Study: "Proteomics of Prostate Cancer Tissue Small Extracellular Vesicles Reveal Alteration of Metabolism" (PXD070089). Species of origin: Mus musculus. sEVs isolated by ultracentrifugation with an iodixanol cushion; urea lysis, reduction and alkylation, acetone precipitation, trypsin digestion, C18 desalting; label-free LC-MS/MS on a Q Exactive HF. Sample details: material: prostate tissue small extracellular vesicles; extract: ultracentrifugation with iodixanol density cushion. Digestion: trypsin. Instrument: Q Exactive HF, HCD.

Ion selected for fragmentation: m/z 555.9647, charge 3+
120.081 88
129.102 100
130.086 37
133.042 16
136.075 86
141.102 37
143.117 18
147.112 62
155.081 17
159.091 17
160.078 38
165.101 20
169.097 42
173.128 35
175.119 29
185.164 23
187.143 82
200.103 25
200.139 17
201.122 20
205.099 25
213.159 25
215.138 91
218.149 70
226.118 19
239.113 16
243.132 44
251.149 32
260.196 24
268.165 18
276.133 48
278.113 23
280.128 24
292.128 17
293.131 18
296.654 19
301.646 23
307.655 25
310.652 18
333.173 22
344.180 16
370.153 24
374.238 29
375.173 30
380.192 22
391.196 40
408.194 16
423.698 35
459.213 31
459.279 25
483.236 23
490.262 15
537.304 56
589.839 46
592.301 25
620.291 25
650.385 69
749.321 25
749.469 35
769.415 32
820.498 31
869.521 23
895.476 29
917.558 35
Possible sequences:
1) MTHLHEPAVLYNLK, near certain, 99%
Formula: C76H120N20O20S; Share of listed intensity explained: 41%; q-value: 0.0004; Termini: one end was not made by the enzyme; Residues the ladder does not order: M1-H3
Fragment assignments: 129.10 y_1-H2O, 136.08 imm Y, 650.39 y_5, 147.11 y_1, 537.30 y_4, 391.20 internal LYN, 130.09 y_1-NH3, 423.70 b_7^2+, 820.50 y_7, 459.21 b_8^2+, 375.17 b_6^2+, 374.24 y_3, 592.30 a_5, 205.10 a_2, 620.29 b_5, 459.28 y_8^2+, 260.20 y_2, 370.15 b_3, 301.65 b_5-H2O^2+, 483.24 b_4, 380.19 internal LHE, 310.65 b_5^2+, 268.17 internal PAV, 490.26 internal VLYN